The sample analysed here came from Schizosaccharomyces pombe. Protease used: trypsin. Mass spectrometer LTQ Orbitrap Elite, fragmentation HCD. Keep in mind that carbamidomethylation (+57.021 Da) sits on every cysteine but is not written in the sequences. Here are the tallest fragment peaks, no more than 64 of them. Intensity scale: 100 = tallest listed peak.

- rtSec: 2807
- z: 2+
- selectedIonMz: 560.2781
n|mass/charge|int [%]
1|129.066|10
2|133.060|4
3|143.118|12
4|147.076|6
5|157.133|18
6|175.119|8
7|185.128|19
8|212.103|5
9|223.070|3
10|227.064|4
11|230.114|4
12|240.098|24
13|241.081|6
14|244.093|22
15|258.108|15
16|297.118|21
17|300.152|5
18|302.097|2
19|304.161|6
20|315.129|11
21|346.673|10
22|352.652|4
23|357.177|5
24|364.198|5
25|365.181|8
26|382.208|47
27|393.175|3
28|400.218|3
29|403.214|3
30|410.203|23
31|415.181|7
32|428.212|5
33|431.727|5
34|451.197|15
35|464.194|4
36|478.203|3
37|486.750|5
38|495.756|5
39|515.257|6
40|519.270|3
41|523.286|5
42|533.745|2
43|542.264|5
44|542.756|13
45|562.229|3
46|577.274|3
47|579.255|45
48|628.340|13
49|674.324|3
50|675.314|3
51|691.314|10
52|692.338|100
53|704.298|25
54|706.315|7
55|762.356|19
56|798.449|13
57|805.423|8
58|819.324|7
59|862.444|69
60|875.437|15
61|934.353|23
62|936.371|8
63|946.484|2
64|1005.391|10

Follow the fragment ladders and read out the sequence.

Precursor m/z 560.2781, charge 2+, neutral mass 1118.542 Da.

The y series is read from the C-terminus and starts from water plus a proton (19.018):
y1 175.119: +156.101 = R
y2 304.161: +129.042 = E
y3 451.197: +147.036 = M(+15.99)
y4 579.255: +128.058 = Q
y5 692.338: +113.083 = L/I
y6 805.423: +113.085 = L/I
y7 862.444: +57.021 = G
Final y -> MH+: 257.10 = possibly A + W, or E + Q (order not shown)

In the b series, reading runs from the N-terminus and begins at a proton (1.007):
b2 258.108: +257.101 = possibly A + W, or C(+57.02) + P, or E + Q (order not shown)
b3 315.129: +57.021 = G
b4 428.212: +113.083 = L/I

Partial sequence: <gap 257.101>GLLQM[+15.9949]ER. Mass does not tell L from I, so L stands for either.

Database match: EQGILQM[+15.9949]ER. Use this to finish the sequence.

EQ weighs 257.101, for the gap of 257.101.
Total: 1118.539 Da calculated, 1118.542 Da from the precursor.

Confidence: near certain
Peak identities:
175.12,y1 +R
304.16,y2 +E
451.20,y3 +M[+15.9949]
579.26,y4 +Q
692.34,y5 +L
346.67,y5^2
805.42,y6 +I
403.21,y6^2
862.44,y7 +G
431.73,y7^2
495.76,y8^2 +Q
258.11,b2 +EQ
315.13,b3 +G
428.21,b4 +I
515.26,y4-64
562.23,y4-17
628.34,y5-64
674.32,y5-18
675.31,y5-17
798.45,y7-64
486.75,y8-18^2
240.10,b2-18
241.08,b2-17
297.12,b3-18
410.20,b4-18
523.29,b5-18
230.11,a2
400.22,a4